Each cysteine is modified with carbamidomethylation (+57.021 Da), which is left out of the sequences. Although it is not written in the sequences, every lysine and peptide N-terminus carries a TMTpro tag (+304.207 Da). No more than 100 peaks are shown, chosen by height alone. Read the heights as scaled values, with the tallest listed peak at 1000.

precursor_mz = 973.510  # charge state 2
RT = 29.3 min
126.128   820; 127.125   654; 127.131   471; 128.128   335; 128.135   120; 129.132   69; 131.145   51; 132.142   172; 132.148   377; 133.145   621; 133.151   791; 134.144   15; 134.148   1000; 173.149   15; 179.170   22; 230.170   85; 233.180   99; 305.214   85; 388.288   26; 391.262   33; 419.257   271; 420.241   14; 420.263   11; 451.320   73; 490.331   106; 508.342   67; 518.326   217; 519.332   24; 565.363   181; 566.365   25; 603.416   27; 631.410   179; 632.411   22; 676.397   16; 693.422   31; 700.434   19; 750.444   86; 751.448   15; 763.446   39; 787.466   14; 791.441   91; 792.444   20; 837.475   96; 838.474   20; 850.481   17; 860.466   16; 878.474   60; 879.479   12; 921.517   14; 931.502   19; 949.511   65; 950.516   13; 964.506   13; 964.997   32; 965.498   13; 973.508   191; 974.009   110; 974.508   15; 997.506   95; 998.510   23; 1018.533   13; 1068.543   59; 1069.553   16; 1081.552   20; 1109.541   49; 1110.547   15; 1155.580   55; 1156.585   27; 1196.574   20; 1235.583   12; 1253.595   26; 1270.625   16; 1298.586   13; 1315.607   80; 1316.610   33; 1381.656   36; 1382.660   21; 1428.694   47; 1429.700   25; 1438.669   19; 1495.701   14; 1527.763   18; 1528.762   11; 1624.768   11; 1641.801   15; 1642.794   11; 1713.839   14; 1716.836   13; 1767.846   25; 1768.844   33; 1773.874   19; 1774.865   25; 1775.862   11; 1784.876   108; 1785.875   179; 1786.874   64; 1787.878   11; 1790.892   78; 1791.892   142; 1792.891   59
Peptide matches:
1. NVLCSACSGQGGK - 0.99
Chemical formula: C67[13C]14H138N20[15N]4O26S2
Organism: Homo sapiens
Precursor neutral mass: 1945.005 Da
Order taken from the database: none
Ion assignments: 134.148 -> reporter, 126.128 -> reporter, 133.151 -> reporter, 127.125 -> reporter, 133.145 -> reporter, 127.131 -> reporter, 132.148 -> reporter, 128.128 -> reporter, 419.257 -> b1, 518.326 -> b2, 973.508 -> precursor 2+, 565.363 -> y3, 631.410 -> b3, 132.142 -> reporter, 128.135 -> reporter, 974.009 -> precursor 2+ isotope, 490.331 -> a2, 837.475 -> y6, 997.506 -> y7, 791.441 -> b4, 750.444 -> y5, 305.214 -> tag ion, 1315.607 -> y10, 451.320 -> y1, 129.132 -> reporter, 508.342 -> y2, 949.511 -> b6, 878.474 -> b5, 1068.543 -> y8, 1155.580 -> y9, 131.145 -> reporter, 1109.541 -> b7, 1428.694 -> y11, 763.446 -> a4, 1381.656 -> b10, 391.262 -> a1, 1316.610 -> y10 isotope, 964.997 -> precursor-NH3 2+, 693.422 -> y4, 603.416 -> a3, 1156.585 -> y9 isotope, 1253.595 -> b9, 566.365 -> y3 isotope, 1429.700 -> y11 isotope, 519.332 -> b2 isotope, 998.510 -> y7 isotope, 632.411 -> b3 isotope, 1382.660 -> b10 isotope, 792.444 -> b4 isotope, 838.474 -> y6 isotope, 1196.574 -> b8, 1081.552 -> a7, 931.502 -> b6-H2O, 1438.669 -> b11, 1527.763 -> y12, 850.481 -> a5, 1069.553 -> y8 isotope, 676.397 -> y4-NH3, 860.466 -> b5-H2O, 974.508 -> precursor 2+ 2nd isotope, 1110.547 -> b7 isotope, 751.448 -> y5 isotope, 134.144 -> reporter, 921.517 -> a6, 1495.701 -> b12, 1298.586 -> y10-NH3, 950.516 -> b6 isotope, 965.498 -> precursor-NH3 2+ isotope, 964.506 -> precursor-H2O 2+, 1235.583 -> b9-H2O, 879.479 -> b5 isotope, 420.263 -> b1 isotope, 1528.762 -> y12 isotope

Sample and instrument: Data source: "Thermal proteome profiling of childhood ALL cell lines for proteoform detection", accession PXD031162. The sample material stems from Homo sapiens. Conditions of this sample: material: cells; health: childhood B cell precursor acute lymphoblastic leukemia; extract: soluble protein after heat treatment; fraction: 56. Digested with trypsin. Acquisition details: instrument Q Exactive HF, fragmentation HCD.